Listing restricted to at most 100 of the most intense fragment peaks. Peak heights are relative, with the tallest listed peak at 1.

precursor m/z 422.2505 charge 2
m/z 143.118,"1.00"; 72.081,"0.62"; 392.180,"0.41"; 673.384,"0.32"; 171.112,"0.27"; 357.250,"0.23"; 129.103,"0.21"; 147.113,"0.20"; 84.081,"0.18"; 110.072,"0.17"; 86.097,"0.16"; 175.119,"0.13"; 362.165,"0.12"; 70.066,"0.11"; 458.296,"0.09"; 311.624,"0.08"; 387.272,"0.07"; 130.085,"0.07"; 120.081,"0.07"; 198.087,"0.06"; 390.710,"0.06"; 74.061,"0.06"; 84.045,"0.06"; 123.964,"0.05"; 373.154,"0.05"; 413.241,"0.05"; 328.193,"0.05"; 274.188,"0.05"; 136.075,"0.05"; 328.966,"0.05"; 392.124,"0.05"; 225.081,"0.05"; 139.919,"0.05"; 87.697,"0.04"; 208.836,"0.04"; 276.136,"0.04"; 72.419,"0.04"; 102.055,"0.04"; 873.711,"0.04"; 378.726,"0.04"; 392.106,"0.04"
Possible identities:
1. AVTNTPIK, very high, 98%
Mods: none | Formula: C37H66N10O12 | Precursor error: +0.3 ppm | Intensity explained: 65% | Backbone bonds with an ion: 4 of 7 | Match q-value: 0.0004 | Protein match: Signal recognition particle protein (ffh, A0ABN3Z955) | Protein positions: 265-272 | Observed mass: 842.486 Da
Assigned peaks: 70.07 (immonium P) | 72.08 (immonium V) | 74.06 (immonium T) | 84.08 (immonium K-17) | 86.10 (immonium L/I) | 129.10 (y1-18) | 130.09 (y1-17) | 143.12 (a2) | 147.11 (y1) | 171.11 (b2) | 328.19 (y6-18^2+) | 357.25 (y3) | 413.24 (p-18^2+) | 458.30 (y4) | 673.38 (y6)

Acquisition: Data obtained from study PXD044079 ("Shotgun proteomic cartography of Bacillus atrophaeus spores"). Biological source: Bacillus atrophaeus ATCC 9372. Recorded for this sample: strain: ATCC 9372; material: spores; extract: SDS-PAGE single band, trypsin digest. Proteins were cut into peptides with trypsin. Spectra from Q Exactive HF.